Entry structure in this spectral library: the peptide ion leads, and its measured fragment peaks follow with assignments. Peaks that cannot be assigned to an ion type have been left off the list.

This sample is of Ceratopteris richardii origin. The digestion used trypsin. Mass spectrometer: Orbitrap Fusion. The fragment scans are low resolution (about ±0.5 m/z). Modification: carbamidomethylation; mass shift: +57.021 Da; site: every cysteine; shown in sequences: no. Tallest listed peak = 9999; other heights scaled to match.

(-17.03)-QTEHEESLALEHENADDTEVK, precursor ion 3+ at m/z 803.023
1. 1131.36|1730 = b20++
2. 1081.42|5436 = b19++
3. 1021.67|2483 = y9 isotope
4. 1020.47|3580 = y9
5. 1008.52|2432 = b9
6. 965.08|4544 = y17++
7. 909.20|4251 = b16++
8. 891.58|2303 = y8 or y16-H2O++
9. 836.24|3701 = y15++
10. 792.24|9999 = y14++
11. 737.32|2395 = b6
12. 700.64|3650 = y12++
13. 694.37|6370 = b12++
14. 476.36|2848 = y4
Posterior probability: 0.99